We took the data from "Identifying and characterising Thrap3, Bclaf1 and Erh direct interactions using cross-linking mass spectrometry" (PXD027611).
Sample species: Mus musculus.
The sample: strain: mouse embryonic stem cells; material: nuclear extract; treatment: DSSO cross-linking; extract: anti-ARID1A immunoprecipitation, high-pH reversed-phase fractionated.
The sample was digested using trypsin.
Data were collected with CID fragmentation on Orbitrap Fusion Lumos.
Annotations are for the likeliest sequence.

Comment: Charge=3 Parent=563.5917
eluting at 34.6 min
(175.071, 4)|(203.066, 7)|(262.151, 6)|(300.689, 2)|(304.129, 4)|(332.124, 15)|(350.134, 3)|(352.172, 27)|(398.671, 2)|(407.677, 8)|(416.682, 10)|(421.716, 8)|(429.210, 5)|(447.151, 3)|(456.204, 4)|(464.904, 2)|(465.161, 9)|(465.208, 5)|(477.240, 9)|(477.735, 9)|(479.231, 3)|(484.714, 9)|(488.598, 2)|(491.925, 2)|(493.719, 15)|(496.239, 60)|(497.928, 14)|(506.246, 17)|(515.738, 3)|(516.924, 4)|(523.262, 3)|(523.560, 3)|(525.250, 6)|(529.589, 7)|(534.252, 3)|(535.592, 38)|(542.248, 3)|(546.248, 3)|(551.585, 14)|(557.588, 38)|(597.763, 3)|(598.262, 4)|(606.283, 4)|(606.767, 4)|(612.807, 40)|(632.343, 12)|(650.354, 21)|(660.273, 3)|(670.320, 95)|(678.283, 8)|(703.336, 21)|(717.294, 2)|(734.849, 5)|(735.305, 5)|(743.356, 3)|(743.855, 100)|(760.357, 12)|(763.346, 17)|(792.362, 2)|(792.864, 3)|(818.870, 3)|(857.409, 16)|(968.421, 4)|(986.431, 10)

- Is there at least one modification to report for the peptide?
  Negative.

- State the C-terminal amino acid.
  Arginine [R].

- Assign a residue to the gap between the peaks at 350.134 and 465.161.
  The difference is 115.027, which corresponds to aspartate (D), residue mass 115.027.

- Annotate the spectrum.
  y2 +SR = 262.15, y4 +SQ = 477.24, y5 +E = 606.28, y6 +P = 703.34, y6 2+ = 352.17, y7 +G = 760.36, y8 +P = 857.41, y8 2+ = 429.21, y9 2+ +P = 477.74, y10 2+ +G = 506.25, y12 2+ +GR = 612.81, y13 2+ +D = 670.32, y14 2+ +F = 743.86, y14 3+ = 496.24, y15 3+ +S = 525.25, b2 +DS = 203.07, b3 +F = 350.13, b4 +D = 465.16, b6 +GR = 678.28, b7 +G = 735.31, b8 2+ +P = 416.68, b9 2+ +P = 465.21, b10 +G = 986.43, b10 2+ = 493.72, b11 2+ +P = 542.25, b12 2+ +E = 606.77, y14-H2O 2+ = 734.85, b3-H2O = 332.12, b4-H2O = 447.15, b6-H2O = 660.27, b7-H2O = 717.29, b8-H2O 2+ = 407.68, b9-H2O 2+ = 456.20, b10-H2O = 968.42, b10-H2O 2+ = 484.71, b12-H2O 2+ = 597.76, a2 = 175.07, parent-H2O 3+ = 557.59, b12-H2O 2+ iso1 = 598.26

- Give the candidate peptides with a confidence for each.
  1) DSFDGRGPPGPESQSR, confident, 99%